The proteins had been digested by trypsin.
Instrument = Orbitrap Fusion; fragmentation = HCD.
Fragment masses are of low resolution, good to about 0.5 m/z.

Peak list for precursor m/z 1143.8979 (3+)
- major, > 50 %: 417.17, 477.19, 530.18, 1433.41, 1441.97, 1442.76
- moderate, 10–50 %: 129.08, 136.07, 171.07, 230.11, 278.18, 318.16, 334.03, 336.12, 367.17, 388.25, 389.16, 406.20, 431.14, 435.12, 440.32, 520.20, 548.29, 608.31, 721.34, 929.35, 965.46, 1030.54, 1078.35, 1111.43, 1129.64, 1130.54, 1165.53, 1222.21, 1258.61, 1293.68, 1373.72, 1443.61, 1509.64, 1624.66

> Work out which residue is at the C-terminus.
Lysine (K)

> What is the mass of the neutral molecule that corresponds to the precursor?
Taking the proton mass 1.00728 off the m/z and then multiplying by 3 gives 3428.672 Da.

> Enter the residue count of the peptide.
The peptide has 31 residues.

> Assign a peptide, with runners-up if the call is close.
VAYTIPITKPTSGFTVEDSEQSLDELMAQMK - near certain, 99%

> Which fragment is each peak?
129.08 (y1-H2O), 136.07 (imm Y), 171.07 (b2), 278.18 (y2), 334.03 (b3), 388.25 (y3-H2O), 389.16 (y3-NH3), 406.20 (y3), 417.17 (b4-H2O), 435.12 (b4), 477.19 (y4), 520.20 (a5), 530.18 (b5-H2O), 548.29 (b5), 608.31 (y5), 721.34 (y6), 929.35 (y25+++), 965.46 (y8), 1165.53 (y10), 1222.21 (y22++), 1293.68 (y11), 1441.97 (y26++), 1509.64 (y13), 1624.66 (y14)

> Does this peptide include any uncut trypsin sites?
No.